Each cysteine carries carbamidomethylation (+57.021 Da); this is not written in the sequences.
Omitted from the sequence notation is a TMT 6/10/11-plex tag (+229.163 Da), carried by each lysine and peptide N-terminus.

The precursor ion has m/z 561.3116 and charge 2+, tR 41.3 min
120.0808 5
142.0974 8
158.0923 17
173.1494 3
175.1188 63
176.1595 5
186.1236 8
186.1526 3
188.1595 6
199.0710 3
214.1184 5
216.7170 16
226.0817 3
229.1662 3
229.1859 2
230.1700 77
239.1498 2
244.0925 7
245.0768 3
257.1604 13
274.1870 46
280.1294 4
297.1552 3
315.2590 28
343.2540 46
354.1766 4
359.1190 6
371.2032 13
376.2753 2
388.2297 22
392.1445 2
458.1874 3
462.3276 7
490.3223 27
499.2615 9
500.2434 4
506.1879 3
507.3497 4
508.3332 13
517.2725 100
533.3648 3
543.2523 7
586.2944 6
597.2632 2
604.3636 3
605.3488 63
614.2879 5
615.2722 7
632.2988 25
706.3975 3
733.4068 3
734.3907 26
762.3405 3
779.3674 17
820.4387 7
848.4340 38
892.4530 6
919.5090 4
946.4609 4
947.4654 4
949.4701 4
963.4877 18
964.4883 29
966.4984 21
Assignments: 175.1188 (y1 +R); 274.1870 (y2 +V); 388.2297 (y3 +N); 517.2725 (y4 +E); 632.2988 (y5 +N[Deamidated]); 779.3674 (y6 +F); 343.2540 (b1 +L); 490.3223 (b2 +F); 605.3488 (b3 +N[Deamidated]); 734.3907 (b4 +E); 848.4340 (b5 +N); 158.0923 (y1-NH3); 257.1604 (y2-NH3); 371.2032 (y3-NH3); 499.2615 (y4-H2O); 500.2434 (y4-NH3); 614.2879 (y5-H2O); 615.2722 (y5-NH3); 762.3405 (y6-NH3); 315.2590 (a1); 462.3276 (a2); 706.3975 (a4); 820.4387 (a5); 186.1236 (internal-NV-CO); 214.1184 (internal-NV); 226.0817 (internal-EN-H2O); 244.0925 (internal-EN); 245.0768 (internal-N[Deamidated]E); 359.1190 (internal-N[Deamidated]EN); 392.1445 (internal-FN[Deamidated]E); 458.1874 (internal-N[Deamidated]ENV); 506.1879 (internal-FN[Deamidated]EN); 120.0808 (imm(F)); 230.1700 (cleaved tag)
ID: LFN[Deamidated]ENVR
Estimated probability: 0.99
Mods: deamidation on N3; Elemental formula: C47[13C]4H81N12[15N]O15; Calculated monoisotopic mass: 1120.6080 Da; Mass error: +0.6 ppm; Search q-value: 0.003; Protein match: Paramyosin (A0A286QYA2); Protein positions: 681-687; Neutral mass: 1120.609 Da; Order taken from the database: none

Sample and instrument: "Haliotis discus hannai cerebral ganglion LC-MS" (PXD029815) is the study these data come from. Source species: Haliotis discus hannai. Sample details: run type: fraction series; material: cerebral ganglion; time of day: 00:00 (group D) and 12:00 (group L) mixed in TMT set. Peptides were produced with trypsin as the protease. Instrument: LTQ FT; fragmentation: HCD.